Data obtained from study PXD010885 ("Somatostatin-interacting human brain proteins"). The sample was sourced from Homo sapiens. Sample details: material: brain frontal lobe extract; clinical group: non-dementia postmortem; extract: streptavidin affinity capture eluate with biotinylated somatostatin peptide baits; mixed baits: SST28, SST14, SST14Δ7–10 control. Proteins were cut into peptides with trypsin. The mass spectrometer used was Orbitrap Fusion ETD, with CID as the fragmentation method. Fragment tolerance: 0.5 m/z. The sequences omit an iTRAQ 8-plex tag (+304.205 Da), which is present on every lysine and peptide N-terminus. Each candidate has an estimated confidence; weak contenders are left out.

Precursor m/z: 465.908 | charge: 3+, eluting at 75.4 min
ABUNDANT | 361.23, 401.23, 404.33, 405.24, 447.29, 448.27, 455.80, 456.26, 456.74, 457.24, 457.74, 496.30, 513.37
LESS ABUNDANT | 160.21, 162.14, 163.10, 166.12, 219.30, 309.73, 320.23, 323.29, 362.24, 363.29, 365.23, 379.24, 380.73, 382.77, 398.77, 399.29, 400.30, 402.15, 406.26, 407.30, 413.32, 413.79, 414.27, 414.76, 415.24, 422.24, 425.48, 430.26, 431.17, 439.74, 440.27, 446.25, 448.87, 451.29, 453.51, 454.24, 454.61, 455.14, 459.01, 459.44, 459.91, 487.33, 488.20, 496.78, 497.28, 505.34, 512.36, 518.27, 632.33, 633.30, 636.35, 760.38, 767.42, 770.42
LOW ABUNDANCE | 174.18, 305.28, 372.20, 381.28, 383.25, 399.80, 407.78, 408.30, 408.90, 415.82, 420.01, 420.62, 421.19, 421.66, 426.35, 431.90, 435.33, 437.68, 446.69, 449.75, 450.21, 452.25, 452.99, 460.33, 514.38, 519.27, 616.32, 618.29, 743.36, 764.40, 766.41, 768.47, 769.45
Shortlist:
1) VTMQNLN[+0.9840]DR (confidence 40%)
Observed mass: 1394.702 Da
Marked peaks: y6^2 380.73, b4^2 382.77, b1 404.33, y3 405.24, y3 iso1 406.26, b5^2 439.74, y7^2 446.25, b2-H2O or b6-H2O^2 487.33, b6^2 496.30, b2 505.34, y4 518.27, y4 iso1 519.27, y5 632.33, y5 iso1 633.30, b3 636.35, y6 760.38, b4 764.40